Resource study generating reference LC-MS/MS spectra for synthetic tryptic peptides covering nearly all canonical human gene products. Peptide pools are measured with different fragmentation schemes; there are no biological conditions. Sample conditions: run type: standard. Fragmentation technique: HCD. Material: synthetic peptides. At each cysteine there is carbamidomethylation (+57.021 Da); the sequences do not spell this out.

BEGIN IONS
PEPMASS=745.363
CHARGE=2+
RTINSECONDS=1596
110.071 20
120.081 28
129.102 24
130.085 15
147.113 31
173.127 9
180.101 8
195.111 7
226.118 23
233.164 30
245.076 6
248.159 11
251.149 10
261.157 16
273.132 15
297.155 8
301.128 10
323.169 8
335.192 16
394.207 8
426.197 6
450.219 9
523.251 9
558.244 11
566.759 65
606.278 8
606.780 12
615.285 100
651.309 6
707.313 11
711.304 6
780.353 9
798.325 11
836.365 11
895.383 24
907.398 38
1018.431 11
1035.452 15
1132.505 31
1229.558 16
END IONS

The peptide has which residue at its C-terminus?
Lysine, K.

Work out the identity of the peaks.
y1 +K: 147.113
y2 +T: 248.159
y3 +S: 335.192
y4 +D: 450.219
y6 +QE: 707.313
y7 +E: 836.365
y8 +A: 907.398
y9 +Q: 1035.452
y10 +P: 1132.505
y10^2+: 566.759
y11 +P: 1229.558
y11^2+: 615.285
b2 +FL: 261.157
y1-H2O: 129.102
y1-NH3: 130.085
y9-NH3: 1018.431
y10-NH3^2+: 558.244
y11-H2O^2+: 606.278
y11-NH3^2+: 606.780
a2: 233.164
internal PP: 195.111
internal PQ: 226.118
internal ED: 245.076
internal PQA: 297.155
internal PPQ: 323.169
internal PPQA: 394.207
internal PQAE: 426.197
internal PPQAE: 523.251
internal PPQAEQ: 651.309
imm(F): 120.081

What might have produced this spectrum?
FLPPQAEQEDSTK
Certainty: 0.99